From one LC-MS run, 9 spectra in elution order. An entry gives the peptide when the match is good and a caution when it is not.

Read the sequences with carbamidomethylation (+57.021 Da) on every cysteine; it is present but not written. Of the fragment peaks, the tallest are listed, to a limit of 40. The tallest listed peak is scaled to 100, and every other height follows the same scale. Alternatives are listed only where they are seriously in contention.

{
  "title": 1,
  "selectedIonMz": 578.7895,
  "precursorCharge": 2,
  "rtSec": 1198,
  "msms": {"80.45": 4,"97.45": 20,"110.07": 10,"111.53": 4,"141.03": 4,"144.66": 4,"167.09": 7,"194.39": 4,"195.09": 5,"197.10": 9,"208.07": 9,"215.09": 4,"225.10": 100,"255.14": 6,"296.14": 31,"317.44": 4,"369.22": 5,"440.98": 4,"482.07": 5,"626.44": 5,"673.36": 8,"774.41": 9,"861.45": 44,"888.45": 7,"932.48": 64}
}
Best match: SHASTATQTPR 0.90
Modifications: none
Calculated monoisotopic mass: 1155.5632 Da
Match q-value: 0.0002
Annotated peaks: 673.36 -> y(6); 774.41 -> y(7); 861.45 -> y(8); 932.48 -> y(9); 225.10 -> b(2); 296.14 -> b(3); 255.14 -> y(2)-NH3; 197.10 -> a(2); 110.07 -> Imm-H

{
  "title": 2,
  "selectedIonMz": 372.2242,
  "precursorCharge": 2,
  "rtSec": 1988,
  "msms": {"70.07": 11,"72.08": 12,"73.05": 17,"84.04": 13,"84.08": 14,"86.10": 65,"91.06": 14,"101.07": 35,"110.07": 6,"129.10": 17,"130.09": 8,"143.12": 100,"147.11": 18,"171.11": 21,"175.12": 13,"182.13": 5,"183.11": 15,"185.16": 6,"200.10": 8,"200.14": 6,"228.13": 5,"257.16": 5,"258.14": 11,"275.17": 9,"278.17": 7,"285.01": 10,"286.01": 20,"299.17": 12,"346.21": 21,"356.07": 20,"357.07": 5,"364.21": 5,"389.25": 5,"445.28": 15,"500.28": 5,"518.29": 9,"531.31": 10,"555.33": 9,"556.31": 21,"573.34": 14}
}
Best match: GLQVAQK 0.99
Modifications: none
Calculated monoisotopic mass: 742.4337 Da
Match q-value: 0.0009
Annotated peaks: 147.11 -> y(1); 275.17 -> y(2); 346.21 -> y(3); 445.28 -> y(4); 573.34 -> y(5); 171.11 -> b(2); 299.17 -> b(3); 129.10 -> y(1)-H2O; 130.09 -> y(1)-NH3; 257.16 -> y(2)-H2O; 258.14 -> y(2)-NH3; 556.31 -> y(5)-NH3; 143.12 -> a(2); 200.10 -> int. AQ; 200.14 -> int. QV-CO; 228.13 -> int. QV; 72.08 -> Imm-V; 84.04 -> Imm-Q-NH3; 84.08 -> Imm-K-NH3; 86.10 -> Imm-L/I; 101.07 -> Imm-Q

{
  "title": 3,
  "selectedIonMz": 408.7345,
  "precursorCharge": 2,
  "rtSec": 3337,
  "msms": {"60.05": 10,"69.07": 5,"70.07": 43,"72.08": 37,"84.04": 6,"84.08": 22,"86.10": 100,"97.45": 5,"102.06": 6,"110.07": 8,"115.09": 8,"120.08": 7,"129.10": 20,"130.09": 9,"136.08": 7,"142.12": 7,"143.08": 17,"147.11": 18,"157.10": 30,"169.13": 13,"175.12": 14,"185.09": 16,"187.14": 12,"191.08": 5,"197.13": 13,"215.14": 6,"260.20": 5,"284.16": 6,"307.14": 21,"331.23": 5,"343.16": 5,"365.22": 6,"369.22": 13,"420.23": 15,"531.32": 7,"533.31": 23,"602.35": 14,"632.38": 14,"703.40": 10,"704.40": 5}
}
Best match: SPVILCK 0.99
Modifications: only the fixed ones
Calculated monoisotopic mass: 815.4575 Da
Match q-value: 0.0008
Annotated peaks: 147.11 -> y(1); 307.14 -> y(2); 420.23 -> y(3); 533.31 -> y(4); 632.38 -> y(5); 365.22 -> y(6)²⁺; 185.09 -> b(2); 284.16 -> b(3); 129.10 -> y(1)-H2O; 130.09 -> y(1)-NH3; 60.05 -> a(1); 157.10 -> a(2); 169.13 -> int. PV-CO; 197.13 -> int. PV; 70.07 -> Imm-P; 72.08 -> Imm-V; 84.08 -> Imm-K-NH3; 86.10 -> Imm-L/I

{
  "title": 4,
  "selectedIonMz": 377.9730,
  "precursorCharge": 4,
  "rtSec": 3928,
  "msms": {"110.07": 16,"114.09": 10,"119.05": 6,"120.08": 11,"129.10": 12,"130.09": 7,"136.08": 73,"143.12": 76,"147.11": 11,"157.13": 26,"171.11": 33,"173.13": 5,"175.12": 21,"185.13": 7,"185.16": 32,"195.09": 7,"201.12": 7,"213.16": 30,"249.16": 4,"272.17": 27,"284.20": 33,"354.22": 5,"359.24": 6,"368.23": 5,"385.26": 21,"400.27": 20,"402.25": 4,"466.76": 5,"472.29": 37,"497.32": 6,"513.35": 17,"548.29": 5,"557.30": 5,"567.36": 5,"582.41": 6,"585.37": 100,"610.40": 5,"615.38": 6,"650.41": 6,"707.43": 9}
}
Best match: LVALYNQGHIKPR 0.99
Modifications: none
Calculated monoisotopic mass: 1507.8623 Da
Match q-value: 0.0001
Annotated peaks: 175.12 -> y(1); 272.17 -> y(2); 400.27 -> y(3); 513.35 -> y(4); 650.41 -> y(5); 707.43 -> y(6); 354.22 -> y(6)²⁺; 213.16 -> b(2); 284.20 -> b(3); 466.76 -> y(8)-NH3²⁺; 548.29 -> y(9)-NH3²⁺; 185.16 -> a(2); 143.12 -> int. VA-CO; 157.13 -> int. AL-CO; 171.11 -> int. VA; 185.13 -> int. AL; 195.09 -> int. GH; 110.07 -> Imm-H; 136.08 -> Imm-Y

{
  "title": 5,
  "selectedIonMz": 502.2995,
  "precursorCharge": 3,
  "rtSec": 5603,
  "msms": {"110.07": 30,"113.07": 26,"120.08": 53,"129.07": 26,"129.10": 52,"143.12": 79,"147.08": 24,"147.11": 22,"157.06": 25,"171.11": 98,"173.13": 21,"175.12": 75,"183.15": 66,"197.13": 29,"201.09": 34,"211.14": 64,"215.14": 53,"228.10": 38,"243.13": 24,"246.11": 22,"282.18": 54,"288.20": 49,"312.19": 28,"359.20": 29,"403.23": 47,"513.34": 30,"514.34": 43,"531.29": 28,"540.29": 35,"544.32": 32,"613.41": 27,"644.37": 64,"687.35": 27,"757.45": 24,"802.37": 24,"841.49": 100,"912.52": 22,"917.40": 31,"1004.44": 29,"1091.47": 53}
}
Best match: TPLAPLAPSLGKPSR 0.90
Modifications: none
Calculated monoisotopic mass: 1503.8773 Da
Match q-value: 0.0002
Annotated peaks: 175.12 -> y(1); 359.20 -> y(3); 544.32 -> y(5); 841.49 -> y(8); 912.52 -> y(9); 312.19 -> b(3); 171.11 -> a(2); 282.18 -> int. PLA
Likely interfering peptide: VAELSSDDFHLDR (3+, m/z 501.91): 403.23 -> y(3); 540.29 -> y(4); 687.35 -> y(5); 1004.44 -> y(8); 1091.47 -> y(9)

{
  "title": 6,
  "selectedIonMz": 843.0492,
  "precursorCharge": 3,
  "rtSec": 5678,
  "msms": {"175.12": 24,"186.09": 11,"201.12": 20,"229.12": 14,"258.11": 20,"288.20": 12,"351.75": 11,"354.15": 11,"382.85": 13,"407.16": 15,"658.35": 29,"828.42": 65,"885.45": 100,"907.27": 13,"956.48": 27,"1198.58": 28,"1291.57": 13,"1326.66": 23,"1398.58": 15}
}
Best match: DLQEQMEQAQQGGQAGPGQEELR 0.90
Modifications: none
Calculated monoisotopic mass: 2526.1405 Da
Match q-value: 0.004
Annotated peaks: 175.12 -> y(1); 288.20 -> y(2); 828.42 -> y(7); 885.45 -> y(8); 956.48 -> y(9); 1198.58 -> y(12); 1326.66 -> y(13); 229.12 -> b(2); 201.12 -> a(2); 186.09 -> int. QG; 258.11 -> int. QE

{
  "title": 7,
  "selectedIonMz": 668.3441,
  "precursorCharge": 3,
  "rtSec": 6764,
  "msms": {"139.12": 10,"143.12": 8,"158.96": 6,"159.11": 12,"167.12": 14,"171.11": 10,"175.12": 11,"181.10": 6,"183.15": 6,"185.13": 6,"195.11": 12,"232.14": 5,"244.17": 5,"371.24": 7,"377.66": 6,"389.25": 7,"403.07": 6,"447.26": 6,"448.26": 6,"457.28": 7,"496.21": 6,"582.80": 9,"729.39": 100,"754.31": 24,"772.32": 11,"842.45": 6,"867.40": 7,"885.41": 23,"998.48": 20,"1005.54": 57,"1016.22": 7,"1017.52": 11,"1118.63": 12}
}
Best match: HTSSSGQSIIYIPQDITR 0.90
Modifications: none
Calculated monoisotopic mass: 2002.0120 Da
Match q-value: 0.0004
Annotated peaks: 175.12 -> y(1); 389.25 -> y(3); 729.39 -> y(6); 1005.54 -> y(8); 1118.63 -> y(9); 772.32 -> b(8); 885.41 -> b(9); 998.48 -> b(10); 371.24 -> y(3)-H2O; 754.31 -> b(8)-H2O; 377.66 -> b(8)-H2O²⁺; 867.40 -> b(9)-H2O

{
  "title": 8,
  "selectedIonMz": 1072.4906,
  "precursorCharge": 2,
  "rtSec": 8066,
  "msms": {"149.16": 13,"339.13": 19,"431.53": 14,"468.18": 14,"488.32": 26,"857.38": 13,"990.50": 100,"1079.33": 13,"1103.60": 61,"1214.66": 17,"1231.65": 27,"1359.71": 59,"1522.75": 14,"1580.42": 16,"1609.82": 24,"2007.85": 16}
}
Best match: ETSGCSYQQINCLDSILR 0.90
Modifications: only the fixed ones
Calculated monoisotopic mass: 2142.9674 Da
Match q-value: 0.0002
Annotated peaks: 488.32 -> y(4); 990.50 -> y(8); 1103.60 -> y(9); 1231.65 -> y(10); 1359.71 -> y(11); 1522.75 -> y(12); 1609.82 -> y(13)

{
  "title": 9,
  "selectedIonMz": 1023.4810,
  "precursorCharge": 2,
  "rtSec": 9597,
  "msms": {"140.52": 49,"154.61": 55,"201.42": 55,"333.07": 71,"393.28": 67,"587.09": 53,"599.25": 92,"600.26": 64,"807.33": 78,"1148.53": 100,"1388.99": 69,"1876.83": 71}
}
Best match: (-17.03)-QTAM(+15.99)PAISVLDLMQDEER 0.60
Annotated peaks: 807.33 -> y(6); 1148.53 -> y(9); 599.25 -> b(6)

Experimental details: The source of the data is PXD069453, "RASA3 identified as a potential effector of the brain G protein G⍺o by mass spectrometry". Origin (species): Mus musculus. Digestion was done with trypsin. For these measurements the instrument was Q Exactive Plus and fragmentation was done by HCD.